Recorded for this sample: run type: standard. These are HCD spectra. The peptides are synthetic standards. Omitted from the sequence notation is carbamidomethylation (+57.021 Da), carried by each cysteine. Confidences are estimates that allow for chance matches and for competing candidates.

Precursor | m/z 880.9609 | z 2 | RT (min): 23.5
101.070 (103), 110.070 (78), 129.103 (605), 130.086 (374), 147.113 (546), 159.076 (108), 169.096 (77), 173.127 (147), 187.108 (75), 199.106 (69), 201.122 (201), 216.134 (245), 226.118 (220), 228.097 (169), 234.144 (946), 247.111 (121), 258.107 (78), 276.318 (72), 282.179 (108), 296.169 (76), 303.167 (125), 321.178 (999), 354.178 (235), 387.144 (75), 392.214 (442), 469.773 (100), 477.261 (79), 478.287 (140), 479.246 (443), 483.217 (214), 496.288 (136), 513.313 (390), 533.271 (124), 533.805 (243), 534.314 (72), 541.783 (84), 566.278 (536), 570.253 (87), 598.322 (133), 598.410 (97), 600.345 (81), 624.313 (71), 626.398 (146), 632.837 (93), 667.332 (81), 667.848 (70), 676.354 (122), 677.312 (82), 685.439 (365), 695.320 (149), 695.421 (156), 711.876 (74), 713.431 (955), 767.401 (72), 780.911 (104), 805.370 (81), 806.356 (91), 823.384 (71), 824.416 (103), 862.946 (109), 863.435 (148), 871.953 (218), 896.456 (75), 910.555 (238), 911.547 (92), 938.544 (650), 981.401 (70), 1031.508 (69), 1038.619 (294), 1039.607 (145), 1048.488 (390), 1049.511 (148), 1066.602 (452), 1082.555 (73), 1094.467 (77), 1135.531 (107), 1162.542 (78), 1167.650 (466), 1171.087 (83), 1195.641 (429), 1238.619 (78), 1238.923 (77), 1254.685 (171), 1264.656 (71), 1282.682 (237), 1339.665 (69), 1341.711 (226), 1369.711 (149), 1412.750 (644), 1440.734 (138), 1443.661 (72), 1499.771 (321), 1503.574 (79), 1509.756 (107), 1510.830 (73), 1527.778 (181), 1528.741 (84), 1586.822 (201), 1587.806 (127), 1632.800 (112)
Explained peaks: y1 at 147.113 | y2 at 234.144 | y3 at 321.178 | y4 at 392.214 | y5 at 479.246 | y6 at 566.278 | y7 at 695.320 | y8 at 823.384 | y10 at 1048.488 | y11 at 1135.531 | y15 2+ at 780.911 | y16 2+ at 824.416 | b2 at 201.122 | b5 at 513.313 | b6 at 626.398 | b7 at 713.431 | b9 at 938.544 | b9 2+ at 469.773 | b10 at 1066.602 | b10 2+ at 533.805 | b11 at 1195.641 | b11 2+ at 598.322 | b12 at 1282.682 | b13 at 1369.711 | b14 at 1440.734 | b15 at 1527.778 | y1-H2O at 129.103 | y1-NH3 at 130.086 | y2-H2O at 216.134 | y3-H2O at 303.167 | y7-H2O at 677.312 | y8-H2O at 805.370 | y8-NH3 at 806.356 | b3-H2O at 282.179 | b5-NH3 at 496.288 | b7-H2O at 695.421 | b12-H2O at 1264.656 | b12-H2O 2+ at 632.837 | b13-H2O 2+ at 676.354 | b14-H2O 2+ at 711.876 | b15-H2O at 1509.756 | a2 at 173.127 | a7 at 685.439 | a11 at 1167.650 | a12 at 1254.685 | a13 at 1341.711 | a14 at 1412.750 | parent-H2O 2+ at 871.953 | int(SA) at 159.076 | int(SV-H2O) at 169.096 | int(SV) at 187.108 | int(PQ) at 226.118 | int(QE) at 258.107 | int(PQQ) at 354.178 | int(PQQE) at 483.217 | int(PQQES) at 570.253 | immonium Q at 101.070
Peptide call: ISVGRLSPQQESSASSK
Match probability: 99%
Runners-up: none in contention
Mods: none
Theoretical neutral mass: 1759.9064 Da
Precursor mass error: +0.5 ppm
Explained intensity: 77%
Precursor neutral mass: 1759.907 Da